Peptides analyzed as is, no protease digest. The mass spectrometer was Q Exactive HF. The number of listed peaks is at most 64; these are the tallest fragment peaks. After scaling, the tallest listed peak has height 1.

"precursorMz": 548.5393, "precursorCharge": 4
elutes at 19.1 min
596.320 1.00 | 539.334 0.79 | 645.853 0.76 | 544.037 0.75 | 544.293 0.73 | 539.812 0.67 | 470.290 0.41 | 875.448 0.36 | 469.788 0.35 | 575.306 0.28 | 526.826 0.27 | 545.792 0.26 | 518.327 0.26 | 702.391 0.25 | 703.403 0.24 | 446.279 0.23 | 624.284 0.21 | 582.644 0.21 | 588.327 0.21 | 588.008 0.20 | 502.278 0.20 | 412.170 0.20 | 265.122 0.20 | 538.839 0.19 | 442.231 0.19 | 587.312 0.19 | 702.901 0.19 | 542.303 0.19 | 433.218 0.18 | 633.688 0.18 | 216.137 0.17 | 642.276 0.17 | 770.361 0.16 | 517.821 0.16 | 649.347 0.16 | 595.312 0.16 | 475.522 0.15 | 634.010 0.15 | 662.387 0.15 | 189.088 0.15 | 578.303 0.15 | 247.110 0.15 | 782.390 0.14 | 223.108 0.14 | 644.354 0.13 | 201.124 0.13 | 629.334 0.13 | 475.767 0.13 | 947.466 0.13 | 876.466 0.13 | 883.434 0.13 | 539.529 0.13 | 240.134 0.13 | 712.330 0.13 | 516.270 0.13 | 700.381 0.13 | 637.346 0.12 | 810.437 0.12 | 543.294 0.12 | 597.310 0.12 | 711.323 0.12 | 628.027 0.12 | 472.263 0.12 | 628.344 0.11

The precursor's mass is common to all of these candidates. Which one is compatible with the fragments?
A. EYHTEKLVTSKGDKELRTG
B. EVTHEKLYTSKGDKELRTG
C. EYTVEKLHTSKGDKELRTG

A, which is EYHTEKLVTSKGDKELRTG. b and y ions matched: 10 for A, 7 for B and 8 for C.

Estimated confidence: 99%
Assignments:
446.279 → y4
575.306 → y5
703.403 → y6
875.448 → y8
502.278 → y9 2+
545.792 → y10 2+
596.320 → y11 2+
645.853 → y12 2+
702.391 → y13 2+
633.688 → y17 3+
587.312 → y11-H2O 2+
637.346 → y12-NH3 2+
412.170 → b3-H2O
770.361 → b6-H2O
883.434 → b7-H2O
265.122 → a2
544.037 → p-H2O 4+
544.293 → p-NH3 4+
201.124 → VT internal